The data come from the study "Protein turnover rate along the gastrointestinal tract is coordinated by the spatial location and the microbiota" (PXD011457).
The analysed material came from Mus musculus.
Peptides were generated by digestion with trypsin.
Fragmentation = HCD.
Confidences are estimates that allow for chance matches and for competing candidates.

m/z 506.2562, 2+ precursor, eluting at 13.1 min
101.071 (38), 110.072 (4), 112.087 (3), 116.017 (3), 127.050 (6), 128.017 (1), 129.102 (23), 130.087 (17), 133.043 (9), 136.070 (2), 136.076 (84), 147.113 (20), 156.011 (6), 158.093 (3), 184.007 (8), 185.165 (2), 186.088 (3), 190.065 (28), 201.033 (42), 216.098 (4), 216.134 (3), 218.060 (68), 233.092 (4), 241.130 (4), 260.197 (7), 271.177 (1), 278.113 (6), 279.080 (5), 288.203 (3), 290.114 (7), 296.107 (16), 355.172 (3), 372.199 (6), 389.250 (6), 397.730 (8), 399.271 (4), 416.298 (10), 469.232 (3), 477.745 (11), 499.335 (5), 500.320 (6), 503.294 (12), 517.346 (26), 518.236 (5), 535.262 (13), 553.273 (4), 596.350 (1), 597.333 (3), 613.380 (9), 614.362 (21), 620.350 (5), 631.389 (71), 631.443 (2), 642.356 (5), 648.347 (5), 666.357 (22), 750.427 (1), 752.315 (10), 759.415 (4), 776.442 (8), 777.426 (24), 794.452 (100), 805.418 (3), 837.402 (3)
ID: GC(cam)YNTRLK
Match probability: 0.99
Also possible: nothing close
Mods: carbamidomethylation on C2; Molecular formula: C42H70N14O13S; Monoisotopic mass: 1010.4967 Da; Mass error: +1.1 ppm; Matched intensity: 71%; Backbone bonds with an ion: 7 of 7; Source protein: ATP-dependent RNA helicase DDX1 (Ddx1, Q91VR5); Protein positions: 637-644; Organism: Mus musculus; Neutral mass: 1010.498 Da; Stretches of unproven order: none
Annotated peaks: 112.09 (imm. R-NH3) | 129.10 (y1-H2O) | 130.09 (y1-NH3) | 133.04 (imm. C(cam)) | 136.08 (imm. Y) | 147.11 (y1) | 190.07 (a2) | 216.10 (NT internal) | 218.06 (b2) | 260.20 (y2) | 278.11 (YN internal) | 372.20 (NTR internal) | 397.73 (y6++) | 399.27 (y3-NH3) | 416.30 (y3) | 469.23 (y7-NH3++) | 477.75 (y7++) | 499.34 (y4-H2O) | 500.32 (y4-NH3) | 517.35 (y4) | 535.26 (YNTR internal) | 613.38 (y5-H2O) | 614.36 (y5-NH3) | 631.39 (y5) | 752.32 (b6) | 776.44 (y6-H2O) | 777.43 (y6-NH3) | 794.45 (y6)